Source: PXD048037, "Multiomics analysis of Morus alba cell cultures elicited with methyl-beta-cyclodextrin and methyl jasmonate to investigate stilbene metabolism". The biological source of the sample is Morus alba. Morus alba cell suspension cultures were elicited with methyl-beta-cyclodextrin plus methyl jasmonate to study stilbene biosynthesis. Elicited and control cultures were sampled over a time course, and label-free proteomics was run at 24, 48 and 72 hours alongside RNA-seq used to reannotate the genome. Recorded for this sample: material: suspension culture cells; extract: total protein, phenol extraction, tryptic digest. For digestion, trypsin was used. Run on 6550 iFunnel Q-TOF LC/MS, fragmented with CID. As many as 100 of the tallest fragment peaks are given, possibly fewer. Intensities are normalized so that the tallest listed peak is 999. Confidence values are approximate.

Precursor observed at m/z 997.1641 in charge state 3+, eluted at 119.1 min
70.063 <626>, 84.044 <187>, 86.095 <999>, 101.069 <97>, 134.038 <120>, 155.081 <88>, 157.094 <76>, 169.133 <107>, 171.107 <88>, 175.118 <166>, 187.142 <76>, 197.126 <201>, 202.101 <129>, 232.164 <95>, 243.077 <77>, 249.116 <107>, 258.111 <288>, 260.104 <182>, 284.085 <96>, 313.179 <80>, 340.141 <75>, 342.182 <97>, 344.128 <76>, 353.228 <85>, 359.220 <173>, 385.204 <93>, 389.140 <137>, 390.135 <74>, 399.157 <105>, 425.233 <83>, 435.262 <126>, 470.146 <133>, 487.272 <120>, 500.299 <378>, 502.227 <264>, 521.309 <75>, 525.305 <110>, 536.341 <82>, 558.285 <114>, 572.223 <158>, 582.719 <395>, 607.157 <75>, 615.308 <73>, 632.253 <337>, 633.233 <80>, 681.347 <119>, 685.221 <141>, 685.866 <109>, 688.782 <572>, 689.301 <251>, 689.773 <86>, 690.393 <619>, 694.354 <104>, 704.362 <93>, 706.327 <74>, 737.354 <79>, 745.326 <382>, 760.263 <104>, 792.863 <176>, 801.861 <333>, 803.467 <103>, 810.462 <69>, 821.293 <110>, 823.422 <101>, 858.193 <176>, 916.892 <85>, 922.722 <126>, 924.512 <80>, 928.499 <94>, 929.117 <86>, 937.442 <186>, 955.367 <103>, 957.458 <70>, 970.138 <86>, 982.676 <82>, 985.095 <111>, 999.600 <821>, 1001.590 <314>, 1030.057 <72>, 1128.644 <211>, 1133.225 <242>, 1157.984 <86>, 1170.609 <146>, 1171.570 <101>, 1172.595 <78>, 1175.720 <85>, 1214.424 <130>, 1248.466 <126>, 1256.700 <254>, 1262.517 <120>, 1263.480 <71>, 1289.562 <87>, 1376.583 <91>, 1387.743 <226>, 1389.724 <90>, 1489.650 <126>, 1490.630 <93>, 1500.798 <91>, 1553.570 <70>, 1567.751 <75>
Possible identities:
1. TLC(+57.02)EDSDPMDVLILMQEPVLPGTFLR (0.90)
Monoisotopic mass: 2988.4647 Da; Precursor mass error: +1.9 ppm; Share of listed intensity explained: 35%; Protein match: inorganic diphosphatase (L484_026756, W9SD68); Location: 101-126
Matched peaks: 175.118 (y1), 690.393 (y6), 803.467 (y7), 999.600 (y9), 500.299 (y9++), 1128.644 (y10), 1256.700 (y11), 1387.743 (y12), 1500.798 (y13), 821.293 (b7), 1263.480 (b11), 1376.583 (b12), 1489.650 (b13), 685.866 (y12-NH3++), 197.126 (b2-H2O), 187.142 (a2), 344.128 (int(DPM)), 70.063 (P immonium), 84.044 (E-H2O immonium), 86.095 (L/I immonium), 101.069 (Q immonium)